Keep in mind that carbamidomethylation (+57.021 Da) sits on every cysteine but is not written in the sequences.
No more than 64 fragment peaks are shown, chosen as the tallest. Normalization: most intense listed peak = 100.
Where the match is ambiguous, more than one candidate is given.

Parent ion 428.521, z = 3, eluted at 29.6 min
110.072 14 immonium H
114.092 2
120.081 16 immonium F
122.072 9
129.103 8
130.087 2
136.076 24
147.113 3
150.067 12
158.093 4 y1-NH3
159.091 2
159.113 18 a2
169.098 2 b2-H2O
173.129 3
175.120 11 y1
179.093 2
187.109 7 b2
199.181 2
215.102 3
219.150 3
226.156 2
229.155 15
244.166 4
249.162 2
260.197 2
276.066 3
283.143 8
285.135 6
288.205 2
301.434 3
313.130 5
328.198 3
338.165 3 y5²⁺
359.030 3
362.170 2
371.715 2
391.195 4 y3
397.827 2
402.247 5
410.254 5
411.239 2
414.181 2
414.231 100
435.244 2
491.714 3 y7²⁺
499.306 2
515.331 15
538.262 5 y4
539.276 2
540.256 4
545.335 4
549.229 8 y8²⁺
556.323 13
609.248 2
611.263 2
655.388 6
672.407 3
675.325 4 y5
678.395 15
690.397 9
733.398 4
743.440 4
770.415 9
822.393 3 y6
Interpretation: SVDCFHFSER (very high)
Modifications: only the fixed ones; Molecular formula: C55H78N16O18S; Share of listed intensity explained: 23%; Backbone bonds with an ion: 7 of 9; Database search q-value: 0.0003; Protein: Phospholipase B1, membrane-associated isoform X1 (plb1, A0AC58HRP9); Taxon: Danio rerio; Precursor neutral mass: 1282.541 Da; Termini: one end was not made by the enzyme

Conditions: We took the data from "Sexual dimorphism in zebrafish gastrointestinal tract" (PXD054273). Sample source (organism): Danio rerio. Conditions of this sample: material: gastrointestinal tract. The digestion used trypsin. MS2 spectra: HCD, acquired on Q Exactive HF.